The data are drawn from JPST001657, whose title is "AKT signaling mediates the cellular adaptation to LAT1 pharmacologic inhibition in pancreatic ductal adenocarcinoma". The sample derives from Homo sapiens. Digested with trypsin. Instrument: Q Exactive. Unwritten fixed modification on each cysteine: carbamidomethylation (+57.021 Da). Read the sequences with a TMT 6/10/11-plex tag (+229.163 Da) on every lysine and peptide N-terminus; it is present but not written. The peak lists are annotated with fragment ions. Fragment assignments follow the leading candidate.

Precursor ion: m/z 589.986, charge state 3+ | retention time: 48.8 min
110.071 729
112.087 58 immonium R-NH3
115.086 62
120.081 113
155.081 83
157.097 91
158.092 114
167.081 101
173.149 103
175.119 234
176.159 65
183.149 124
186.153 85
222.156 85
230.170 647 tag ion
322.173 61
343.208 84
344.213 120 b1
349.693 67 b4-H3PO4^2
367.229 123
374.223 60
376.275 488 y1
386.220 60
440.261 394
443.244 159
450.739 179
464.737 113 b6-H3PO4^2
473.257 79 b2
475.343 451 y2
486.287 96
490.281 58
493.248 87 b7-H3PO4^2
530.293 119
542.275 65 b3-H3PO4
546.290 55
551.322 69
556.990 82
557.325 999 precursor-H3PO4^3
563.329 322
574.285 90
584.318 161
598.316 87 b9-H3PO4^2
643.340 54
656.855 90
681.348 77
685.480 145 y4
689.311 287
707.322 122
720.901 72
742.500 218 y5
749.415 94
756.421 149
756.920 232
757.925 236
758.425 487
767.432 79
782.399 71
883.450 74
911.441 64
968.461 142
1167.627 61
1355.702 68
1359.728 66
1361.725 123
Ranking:
1. NES(+79.97)RTEGPIVK: very likely
Molecular formula: C67[13C]8H129N18[15N]2O26P | Explained intensity: 35% | Bonds covered: 6 of 10 | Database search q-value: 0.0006 | Source protein: Activity-dependent neuroprotector homeobox protein 2 (ADNP2, Q6IQ32) | Location: 1022-1032 | Neutral mass: 1766.936 Da